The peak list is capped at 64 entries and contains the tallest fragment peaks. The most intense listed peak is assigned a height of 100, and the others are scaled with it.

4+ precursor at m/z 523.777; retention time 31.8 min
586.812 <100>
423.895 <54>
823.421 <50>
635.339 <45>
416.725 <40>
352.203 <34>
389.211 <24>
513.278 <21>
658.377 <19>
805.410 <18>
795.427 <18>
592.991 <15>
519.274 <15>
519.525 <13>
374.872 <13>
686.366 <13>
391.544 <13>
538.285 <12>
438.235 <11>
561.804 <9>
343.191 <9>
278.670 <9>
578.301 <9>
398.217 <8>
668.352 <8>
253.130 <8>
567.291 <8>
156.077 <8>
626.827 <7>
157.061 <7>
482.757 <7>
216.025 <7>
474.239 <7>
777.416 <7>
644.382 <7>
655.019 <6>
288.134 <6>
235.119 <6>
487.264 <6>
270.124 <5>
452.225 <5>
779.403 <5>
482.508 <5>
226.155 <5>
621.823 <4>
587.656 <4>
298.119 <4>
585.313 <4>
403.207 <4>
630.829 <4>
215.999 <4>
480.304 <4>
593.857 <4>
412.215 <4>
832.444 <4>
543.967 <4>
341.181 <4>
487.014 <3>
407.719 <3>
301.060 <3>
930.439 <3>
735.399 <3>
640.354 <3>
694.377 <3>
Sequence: EWIRTHPPKDEPQRRF
P(correct): 99%
Calculated mass: 2091.0762 Da | Share of listed intensity explained: 71% | Bonds covered: 10 of 15 | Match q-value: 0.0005 | Protein: Uncharacterized protein (HERILL_LOCUS5470, A0A7R8UKM0) | Protein's organism: Hermetia illucens
Marked peaks: 226.155 [int PK] | 235.119 [int HP] | 288.134 [a2] | 298.119 [b2-H2O] | 341.181 [int PKD] | 352.203 [y5 2+] | 391.544 [y9 3+] | 403.207 [b6-H2O 2+] | 407.719 [y6-H2O 2+] | 412.215 [b6 2+] | 416.725 [y6 2+] | 423.895 [y10 3+] | 438.235 [int PPKD] | 452.225 [b7-NH3 2+] | 474.239 [y7 2+] | 519.274 [precursor-H2O 4+] | 519.525 [precursor-NH3 4+] | 538.285 [y8 2+] | 578.301 [y9-NH3 2+] | 585.313 [b4] | 586.812 [y9 2+] | 592.991 [y14 3+] | 621.823 [b10-H2O 2+] | 626.827 [y10-NH3 2+] | 630.829 [b10 2+] | 635.339 [y10 2+] | 655.019 [y15 3+] | 668.352 [b5-H2O] | 686.366 [b5] | 795.427 [a6] | 805.410 [b6-H2O] | 823.421 [b6] | 832.444 [y6] | 930.439 [y7-NH3]

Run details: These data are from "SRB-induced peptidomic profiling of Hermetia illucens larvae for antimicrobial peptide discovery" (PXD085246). The sample material stems from Hermetia illucens. The study looks for antimicrobial peptides that black soldier fly larvae make when challenged with the sulfate-reducing bacterium Desulfovibrio vulgaris. Fifth-instar larvae injected with D. vulgaris were compared with untreated control larvae by peptidomics, and upregulated peptides were screened as antimicrobial candidates. Which protease was used? None; the peptides were measured undigested. The peptide ions were fragmented by HCD; the mass spectrometer was Q Exactive HF-X.